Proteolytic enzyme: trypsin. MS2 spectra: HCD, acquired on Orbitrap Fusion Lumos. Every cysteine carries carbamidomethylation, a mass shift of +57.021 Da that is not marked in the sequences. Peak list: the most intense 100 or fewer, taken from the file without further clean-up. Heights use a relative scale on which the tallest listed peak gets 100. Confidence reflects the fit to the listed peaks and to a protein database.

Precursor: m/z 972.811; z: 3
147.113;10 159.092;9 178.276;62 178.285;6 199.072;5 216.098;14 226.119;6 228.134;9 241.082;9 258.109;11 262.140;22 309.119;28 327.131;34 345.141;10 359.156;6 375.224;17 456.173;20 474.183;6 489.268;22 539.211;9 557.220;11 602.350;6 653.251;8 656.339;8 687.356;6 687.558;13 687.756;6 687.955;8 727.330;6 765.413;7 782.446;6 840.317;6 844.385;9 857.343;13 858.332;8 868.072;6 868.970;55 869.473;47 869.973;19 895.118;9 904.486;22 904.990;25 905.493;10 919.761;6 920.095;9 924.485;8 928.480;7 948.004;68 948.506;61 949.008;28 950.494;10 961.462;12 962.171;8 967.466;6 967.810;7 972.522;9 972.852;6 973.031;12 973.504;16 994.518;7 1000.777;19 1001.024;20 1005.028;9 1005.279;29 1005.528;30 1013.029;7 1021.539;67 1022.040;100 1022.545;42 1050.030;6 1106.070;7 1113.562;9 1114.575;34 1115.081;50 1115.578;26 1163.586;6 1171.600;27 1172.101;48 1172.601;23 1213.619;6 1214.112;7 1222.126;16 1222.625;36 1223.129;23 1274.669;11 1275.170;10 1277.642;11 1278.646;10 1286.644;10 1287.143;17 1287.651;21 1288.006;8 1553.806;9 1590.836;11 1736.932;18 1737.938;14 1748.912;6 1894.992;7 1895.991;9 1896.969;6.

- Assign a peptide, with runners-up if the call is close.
  ESQETNWFSAPSALRVYGQYLNLDK (0.99)

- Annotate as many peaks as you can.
  147.113 y1, 262.140 y2, 375.224 y3, 489.268 y4, 602.350 y5, 765.413 y6, 950.494 y8, 1113.562 y9, 1736.932 y15, 868.970 y15++, 904.486 y16++, 1894.992 y17, 948.004 y17++, 1021.539 y18++, 1114.575 y19++, 1171.600 y20++, 1222.126 y21++, 1286.644 y22++, 345.141 b3, 474.183 b4, 1013.029 y18-NH3++, 1106.070 y19-NH3++, 1213.619 y21-NH3++, 1277.642 y22-H2O++, 199.072 b2-H2O, 327.131 b3-H2O, 456.173 b4-H2O, 557.220 b5-H2O, 857.343 b7-H2O, 858.332 b7-NH3, 844.385 b15-NH3++, 216.098 int SQ, 228.134 int LN, 258.109 int QE, 359.156 int QET, 159.092 imm. W, 869.473 y15++ isotope, 869.973 y15++ 2nd isotope, 904.990 y16++ isotope, 905.493 y16++ 2nd isotope, 948.506 y17++ isotope, 949.008 y17++ 2nd isotope, 1022.040 y18++ isotope, 1022.545 y18++ 2nd isotope, 1115.081 y19++ isotope, 1115.578 y19++ 2nd isotope, 1172.101 y20++ isotope, 1172.601 y20++ 2nd isotope, 1214.112 y21-NH3++ isotope, 1222.625 y21++ isotope, 1223.129 y21++ 2nd isotope, 1287.143 y22++ isotope, 1287.651 y22++ 2nd isotope, 1737.938 y15 isotope, 1895.991 y17 isotope

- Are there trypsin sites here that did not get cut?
  Missed after R15; count 1.

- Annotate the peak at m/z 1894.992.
  m/z 1894.992 is assigned as y17, that is, the last 17 residues (SAPSALRVYGQYLNLDK), charge 1+.